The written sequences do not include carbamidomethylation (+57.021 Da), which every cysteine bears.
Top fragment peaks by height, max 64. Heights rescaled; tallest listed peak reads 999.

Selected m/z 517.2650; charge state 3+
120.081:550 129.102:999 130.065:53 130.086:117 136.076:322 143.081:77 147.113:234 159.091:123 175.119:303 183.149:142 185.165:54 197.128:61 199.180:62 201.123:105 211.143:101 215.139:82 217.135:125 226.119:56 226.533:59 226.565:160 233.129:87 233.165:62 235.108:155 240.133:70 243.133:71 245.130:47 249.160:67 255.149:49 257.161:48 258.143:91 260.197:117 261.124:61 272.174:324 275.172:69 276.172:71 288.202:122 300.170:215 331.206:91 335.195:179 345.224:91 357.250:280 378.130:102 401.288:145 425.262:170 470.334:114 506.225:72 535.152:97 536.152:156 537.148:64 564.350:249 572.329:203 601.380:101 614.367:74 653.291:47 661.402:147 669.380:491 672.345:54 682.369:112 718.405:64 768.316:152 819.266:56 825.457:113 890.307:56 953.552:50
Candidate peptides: {"DFKFDDIPFHIR": "99%"}
PTMs: none
Chemical formula: C74H104N18O19
Calculated mass: 1548.7725 Da
Precursor error: +0.4 ppm
Share of listed intensity explained: 29%
Backbone bonds with an ion: 7 of 11
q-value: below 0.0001
Protein match: UDP-N-acetylmuramoylalanine--D-glutamate ligase (murD, H9UEN3)
Species: Fervidobacterium pennivorans
Observed mass: 1548.773 Da
Peaks accounted for: y1 +R at 175.119, y2 +I at 288.202, y3 +H at 425.262, y4 +F at 572.329, y5 +P at 669.380, y5++ at 335.195, b5 at 653.291, b6 +D at 768.316, b4-NH3++ at 261.124, a2 at 235.108, internal-FDD at 378.130, internal-KFDD at 506.225, F immonium at 120.081

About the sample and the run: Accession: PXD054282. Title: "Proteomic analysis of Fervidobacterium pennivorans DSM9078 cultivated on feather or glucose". Origin (species): Fervidobacterium pennivorans DSM 9078. Sample conditions: strain: DSM 9078; genome: CP003260. The peptides come from proteins digested with trypsin. Spectra were acquired on Orbitrap Exploris 480.